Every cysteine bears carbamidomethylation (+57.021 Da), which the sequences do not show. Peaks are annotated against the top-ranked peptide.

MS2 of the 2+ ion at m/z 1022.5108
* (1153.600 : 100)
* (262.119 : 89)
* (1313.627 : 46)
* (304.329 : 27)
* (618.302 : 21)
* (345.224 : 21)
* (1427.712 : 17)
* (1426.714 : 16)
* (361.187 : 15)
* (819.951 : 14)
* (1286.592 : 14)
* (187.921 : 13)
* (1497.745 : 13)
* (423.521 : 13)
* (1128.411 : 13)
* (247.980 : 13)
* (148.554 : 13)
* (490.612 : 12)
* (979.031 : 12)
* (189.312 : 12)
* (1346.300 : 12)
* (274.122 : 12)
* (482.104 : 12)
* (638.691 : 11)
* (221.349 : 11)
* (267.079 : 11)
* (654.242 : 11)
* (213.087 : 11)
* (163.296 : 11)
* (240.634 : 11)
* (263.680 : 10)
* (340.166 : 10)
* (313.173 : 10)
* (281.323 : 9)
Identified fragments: b2 = 262.119, int. LC = 274.122, y3 = 345.224, b3 = 361.187, b5 = 618.302, y10 = 1153.600, y11 = 1313.627, y12 = 1426.714, y12 isotope = 1427.712, y13 = 1497.745
Leading candidate: FNVWALCPTGYYLNGLR (fairly confident, 90%)
Modified residues: only the fixed ones | Calculated monoisotopic mass: 2043.0037 Da | Precursor mass error: +1.7 ppm | Explained intensity: 54% | Backbone bonds with an ion: 7 of 16 | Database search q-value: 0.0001 | Precursor neutral mass: 2043.007 Da

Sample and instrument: Digestion was done with trypsin. MS/MS acquired on Q Exactive.